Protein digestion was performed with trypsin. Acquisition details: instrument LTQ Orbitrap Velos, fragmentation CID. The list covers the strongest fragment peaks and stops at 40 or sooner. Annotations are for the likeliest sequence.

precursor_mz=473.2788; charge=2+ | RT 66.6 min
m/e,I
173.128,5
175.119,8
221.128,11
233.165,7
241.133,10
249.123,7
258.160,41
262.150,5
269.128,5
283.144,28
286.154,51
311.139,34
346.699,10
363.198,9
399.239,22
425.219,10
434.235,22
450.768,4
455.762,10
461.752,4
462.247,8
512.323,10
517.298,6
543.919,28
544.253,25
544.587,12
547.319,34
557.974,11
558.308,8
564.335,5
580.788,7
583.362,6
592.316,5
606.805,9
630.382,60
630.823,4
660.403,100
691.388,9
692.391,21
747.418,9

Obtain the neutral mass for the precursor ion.
With 1.00728 as the proton mass, (m/z − 1.00728) × 2 = 944.543 Da.

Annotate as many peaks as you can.
175.119 -> y1 +R; 262.150 -> y2 +S; 363.198 -> y3 +T; 434.235 -> y4 +A; 547.319 -> y5 +I; 660.403 -> y6 +I; 286.154 -> b2 +WV; 399.239 -> b3 +I; 512.323 -> b4 +I; 583.362 -> b5 +A; 258.160 -> a2

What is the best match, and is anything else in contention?
WVIIATSR (99%)

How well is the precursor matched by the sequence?
Since the calculated m/z is 473.2795, the error works out to -1.4 ppm.

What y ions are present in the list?
y1, y2, y3, y4, y5 and y6.